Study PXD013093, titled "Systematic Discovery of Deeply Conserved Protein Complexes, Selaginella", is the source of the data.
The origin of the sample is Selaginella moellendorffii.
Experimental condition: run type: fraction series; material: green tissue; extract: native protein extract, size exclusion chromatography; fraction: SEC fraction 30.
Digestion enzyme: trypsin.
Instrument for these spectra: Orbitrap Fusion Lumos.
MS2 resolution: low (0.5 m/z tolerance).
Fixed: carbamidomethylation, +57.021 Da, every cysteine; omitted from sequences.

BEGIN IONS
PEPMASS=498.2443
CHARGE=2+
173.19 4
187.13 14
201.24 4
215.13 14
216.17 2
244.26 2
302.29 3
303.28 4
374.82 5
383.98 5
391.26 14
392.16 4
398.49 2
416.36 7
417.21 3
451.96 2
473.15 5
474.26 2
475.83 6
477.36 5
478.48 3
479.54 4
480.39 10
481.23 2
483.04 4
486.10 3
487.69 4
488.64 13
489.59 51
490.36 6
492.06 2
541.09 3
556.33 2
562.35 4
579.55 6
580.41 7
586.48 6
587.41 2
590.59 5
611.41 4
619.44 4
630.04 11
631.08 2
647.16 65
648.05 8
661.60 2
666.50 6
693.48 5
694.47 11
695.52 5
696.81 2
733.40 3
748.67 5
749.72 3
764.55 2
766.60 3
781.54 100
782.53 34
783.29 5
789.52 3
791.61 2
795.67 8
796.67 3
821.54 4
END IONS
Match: DVSDYLQR
Assignment confidence: confident
Chemical formula: C42H66N12O16; Error: +2.1 ppm; Share of listed intensity explained: 51%; Bonds covered: 6 of 7; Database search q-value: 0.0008
Annotated peaks: y2 = 303.28, y3 = 416.36, y4 = 579.55, y5 = 694.47, y6 = 781.54, y6^2 = 391.26, b2 = 215.13, b3 = 302.29, b5 = 580.41, b6 = 693.48, b7 = 821.54, a2 = 187.13, prec-H2O^2 = 489.59, y5 13C = 695.52, y6 13C = 782.53